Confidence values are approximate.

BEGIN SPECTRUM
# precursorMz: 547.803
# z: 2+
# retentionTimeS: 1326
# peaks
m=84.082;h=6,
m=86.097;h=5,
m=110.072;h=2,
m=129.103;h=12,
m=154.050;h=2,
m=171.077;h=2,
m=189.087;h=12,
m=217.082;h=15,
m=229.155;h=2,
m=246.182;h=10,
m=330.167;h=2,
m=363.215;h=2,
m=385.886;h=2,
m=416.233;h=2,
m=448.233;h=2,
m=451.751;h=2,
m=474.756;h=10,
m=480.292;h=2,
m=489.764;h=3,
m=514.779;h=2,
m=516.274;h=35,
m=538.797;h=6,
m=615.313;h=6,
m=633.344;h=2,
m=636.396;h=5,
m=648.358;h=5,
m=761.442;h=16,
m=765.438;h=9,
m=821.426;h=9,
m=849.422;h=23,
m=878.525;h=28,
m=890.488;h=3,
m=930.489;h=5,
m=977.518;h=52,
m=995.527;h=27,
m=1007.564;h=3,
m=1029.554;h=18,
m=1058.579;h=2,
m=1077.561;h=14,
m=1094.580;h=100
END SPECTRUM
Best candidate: SELERPHKV - 0.99
Formula: C47H79N15O15; Monoisotopic mass: 1093.5880 Da; Share of listed intensity explained: 43%; Bonds covered: 7 of 8; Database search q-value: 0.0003; Protein match: Elongin-A (ELOA, Q14241); Taxon: Homo sapiens
Interpreted peaks: 977.52 [b(8)] | 878.53 [y(7)] | 849.42 [b(7)] | 217.08 [b(2)] | 189.09 [a(2)] | 246.18 [y(2)] | 821.43 [a(7)] | 765.44 [y(6)] | 615.31 [b(5)] | 538.80 [precursor-H2O²⁺] | 84.08 [K-NH3 immonium] | 86.10 [L/I immonium] | 636.40 [y(5)] | 1007.56 [y(8)] | 480.29 [y(4)] | 110.07 [H immonium] | 229.16 [y(2)-NH3] | 363.22 [internal-PHK] | 330.17 [b(3)]

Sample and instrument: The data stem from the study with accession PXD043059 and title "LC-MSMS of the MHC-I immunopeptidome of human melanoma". The biological material was derived from Homo sapiens. Conditions of this sample: extract: MHC class I immunoprecipitated peptides. Measurement was carried out with no protease digestion. Measured on orbitrap.